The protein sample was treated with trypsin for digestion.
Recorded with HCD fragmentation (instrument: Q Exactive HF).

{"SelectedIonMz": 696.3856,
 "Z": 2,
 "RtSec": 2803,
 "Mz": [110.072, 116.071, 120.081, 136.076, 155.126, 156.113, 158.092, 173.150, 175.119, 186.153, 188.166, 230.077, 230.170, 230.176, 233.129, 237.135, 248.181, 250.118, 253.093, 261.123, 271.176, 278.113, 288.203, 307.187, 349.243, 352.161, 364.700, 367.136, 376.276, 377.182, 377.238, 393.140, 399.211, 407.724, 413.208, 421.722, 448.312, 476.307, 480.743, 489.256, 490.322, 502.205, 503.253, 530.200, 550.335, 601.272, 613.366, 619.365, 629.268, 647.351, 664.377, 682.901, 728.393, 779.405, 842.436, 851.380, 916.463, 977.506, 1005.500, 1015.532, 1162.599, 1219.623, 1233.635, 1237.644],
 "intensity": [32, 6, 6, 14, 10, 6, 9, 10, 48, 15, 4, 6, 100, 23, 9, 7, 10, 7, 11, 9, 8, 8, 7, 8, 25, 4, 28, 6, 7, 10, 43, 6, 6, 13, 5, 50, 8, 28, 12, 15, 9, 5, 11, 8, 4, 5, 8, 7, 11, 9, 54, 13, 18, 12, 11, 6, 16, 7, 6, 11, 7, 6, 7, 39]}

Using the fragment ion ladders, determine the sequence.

Neutral precursor mass: 1390.757 Da, from m/z 696.3856 at charge 2+.

For the y series, read from the C-terminus and start from water plus a proton (19.018):
y1 175.119: +156.101 = R
y2 288.203: +113.084 = L/I
y4 550.335: +262.132 = a mass that would fit V + Y
y5 664.377: +114.042 = N
y6 779.405: +115.028 = D
y7 916.463: +137.058 = H
y8 1015.532: +99.069 = V
Last y ion to whole peptide (MH+): 376.23 = F with the terminal +229.16

The b ions, taken from the N-terminus, build up from a proton (1.007):
b1 377.238: +376.231 = F with the terminal +229.16
b2 476.307: +99.069 = V
b3 613.366: +137.059 = H
b4 728.393: +115.027 = D
b5 842.436: +114.043 = N
b6 1005.500: +163.064 = Y
Between the last b ion and the whole peptide (MH+ - H2O): 368.25 = an unassigned stretch

The complement of y 288.203 lies 99.07 from b 1005.500: V

With a calculated mass of 1390.756 Da, (+229.16)-FVHDNYVIR is the matched peptide. Caveat: nothing in these steps tells L from I.

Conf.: almost certain, 99%
Labelled peaks: {"230.17": "whole tag", "664.38": "y5", "421.72": "b5²⁺", "175.12": "y1", "377.24": "b1", "110.07": "imm. H", "476.31": "b2", "364.70": "b4²⁺", "349.24": "a1", "728.39": "b4", "916.46": "y7", "136.08": "imm. Y", "779.41": "y6", "842.44": "b5", "253.09": "internal HD", "1015.53": "y8", "503.25": "b6²⁺", "377.18": "internal NYV", "158.09": "y1-NH3", "647.35": "y5-NH3", "278.11": "internal NY", "448.31": "a2", "271.18": "y2-NH3", "530.20": "internal HDNY", "613.37": "b3", "977.51": "a6", "250.12": "internal NY-CO", "288.20": "y2", "237.14": "internal VH", "120.08": "imm. F", "1005.50": "b6", "230.08": "internal DN", "367.14": "internal HDN", "393.14": "internal DNY", "413.21": "b5-NH3²⁺", "352.16": "internal VHD", "550.34": "y4"}